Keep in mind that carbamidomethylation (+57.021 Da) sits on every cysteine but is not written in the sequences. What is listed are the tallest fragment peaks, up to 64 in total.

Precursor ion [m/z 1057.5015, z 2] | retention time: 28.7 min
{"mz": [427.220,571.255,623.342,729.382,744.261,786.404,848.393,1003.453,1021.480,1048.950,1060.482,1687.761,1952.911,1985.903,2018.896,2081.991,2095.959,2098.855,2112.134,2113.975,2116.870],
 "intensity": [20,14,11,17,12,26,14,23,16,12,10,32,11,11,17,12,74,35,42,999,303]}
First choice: SPLEPVCEDGPFGPVQEEK
ID confidence: possible
Fragment matches: b4 427.220, b6 623.342, y6 729.382, y7 786.404, y15 1687.761, prec 2113.975

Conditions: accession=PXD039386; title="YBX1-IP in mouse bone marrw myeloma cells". The sample is from Mus musculus. Recorded for this sample: material: bone marrow myeloma cells; treatment: immunoprecipitation with anti-YBX1 antibody; extract: YBX1 immunoprecipitate, in-gel trypsin digest. Proteolysis was carried out with trypsin. Precursors were fragmented using CID; instrument: Q Exactive HF.